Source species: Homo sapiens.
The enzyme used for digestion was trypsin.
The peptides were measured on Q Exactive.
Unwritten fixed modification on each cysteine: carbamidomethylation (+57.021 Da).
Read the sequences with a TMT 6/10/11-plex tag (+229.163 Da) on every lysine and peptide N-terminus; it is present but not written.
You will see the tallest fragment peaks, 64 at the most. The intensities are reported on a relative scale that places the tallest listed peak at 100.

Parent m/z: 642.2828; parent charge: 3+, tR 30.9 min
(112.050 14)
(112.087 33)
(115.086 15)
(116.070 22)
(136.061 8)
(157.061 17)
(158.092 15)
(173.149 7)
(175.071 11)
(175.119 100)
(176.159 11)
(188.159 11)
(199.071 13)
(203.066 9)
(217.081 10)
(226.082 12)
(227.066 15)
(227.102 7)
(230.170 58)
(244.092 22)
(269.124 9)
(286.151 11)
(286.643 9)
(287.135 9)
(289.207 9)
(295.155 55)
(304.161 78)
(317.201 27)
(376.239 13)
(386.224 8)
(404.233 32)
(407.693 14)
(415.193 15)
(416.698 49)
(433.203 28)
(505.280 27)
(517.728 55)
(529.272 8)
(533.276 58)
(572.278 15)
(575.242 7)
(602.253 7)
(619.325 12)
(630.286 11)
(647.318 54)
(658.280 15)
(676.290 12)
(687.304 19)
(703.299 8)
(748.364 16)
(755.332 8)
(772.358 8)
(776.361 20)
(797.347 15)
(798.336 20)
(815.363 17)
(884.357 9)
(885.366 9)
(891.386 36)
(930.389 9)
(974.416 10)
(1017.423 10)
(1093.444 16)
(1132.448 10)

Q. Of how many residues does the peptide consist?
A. It contains 14 residues.

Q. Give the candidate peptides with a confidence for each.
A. SSENEDSDQDREER, 99%

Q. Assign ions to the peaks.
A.
| m/z | ion |
|---|---|
| 175.119 | y_1 |
| 304.161 | y_2 |
| 433.203 | y_3 |
| 295.155 | y_4^2 |
| 416.698 | y_6^2 |
| 517.728 | y_8^2 |
| 575.242 | y_9^2 |
| 317.201 | b_1 |
| 404.233 | b_2 |
| 533.276 | b_3 |
| 647.318 | b_4 |
| 776.361 | b_5 |
| 891.386 | b_6 |
| 1093.444 | b_8 |
| 158.092 | y_1-NH3 |
| 286.151 | y_2-H2O |
| 287.135 | y_2-NH3 |
| 415.193 | y_3-H2O |
| 572.278 | y_4-NH3 |
| 286.643 | y_4-NH3^2 |
| 687.304 | y_5-NH3 |
| 815.363 | y_6-NH3 |
| 407.693 | y_6-H2O^2 |
| 930.389 | y_7-NH3 |
| 1017.423 | y_8-NH3 |
| 1132.448 | y_9-NH3 |
| 386.224 | b_2-H2O |
| 630.286 | b_4-NH3 |
| 289.207 | a_1 |
| 376.239 | a_2 |
| 505.280 | a_3 |
| 619.325 | a_4 |
| 748.364 | a_5 |
| 175.071 | int. DS-CO |
| 199.071 | int. SE-H2O |
| 203.066 | int. DS |
| 217.081 | int. SE |
| 226.082 | int. EN-H2O |
| 244.092 | int. EN |
| 112.087 | immonium R-NH3 |
| 230.170 | intact tag |

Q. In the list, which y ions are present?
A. y1, y2, y3, y4, y6, y8 and y9.

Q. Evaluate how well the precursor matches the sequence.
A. Calculated m/z: 642.2821; error: +1.1 ppm.

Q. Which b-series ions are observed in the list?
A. b1, b2, b3, b4, b5, b6 and b8.